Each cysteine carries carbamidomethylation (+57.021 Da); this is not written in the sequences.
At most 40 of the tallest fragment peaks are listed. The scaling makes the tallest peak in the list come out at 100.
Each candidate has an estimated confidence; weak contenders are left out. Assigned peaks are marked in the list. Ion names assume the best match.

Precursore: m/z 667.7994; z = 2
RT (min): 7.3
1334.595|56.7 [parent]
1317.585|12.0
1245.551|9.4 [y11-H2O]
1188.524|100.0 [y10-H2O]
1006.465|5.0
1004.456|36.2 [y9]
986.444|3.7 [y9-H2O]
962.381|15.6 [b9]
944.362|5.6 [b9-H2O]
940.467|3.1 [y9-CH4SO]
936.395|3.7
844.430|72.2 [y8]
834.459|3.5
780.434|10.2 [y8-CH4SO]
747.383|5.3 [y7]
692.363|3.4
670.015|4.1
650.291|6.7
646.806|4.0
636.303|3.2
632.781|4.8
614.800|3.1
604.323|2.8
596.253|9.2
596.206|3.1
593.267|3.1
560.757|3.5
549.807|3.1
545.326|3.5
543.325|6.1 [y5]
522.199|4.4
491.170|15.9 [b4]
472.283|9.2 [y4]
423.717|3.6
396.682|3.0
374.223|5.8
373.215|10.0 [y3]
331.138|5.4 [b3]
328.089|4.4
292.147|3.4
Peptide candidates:
  AGW(+15.99)CPGM(+15.99)AVPTR (fair, 65%)
  AGW(+15.99)CP(+15.99)GMAVPTR (speculative, 5%)
The peaks do not settle the modification site.

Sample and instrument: Proteins were digested with trypsin. Fragmentation: CID; instrument: timsTOF Pro.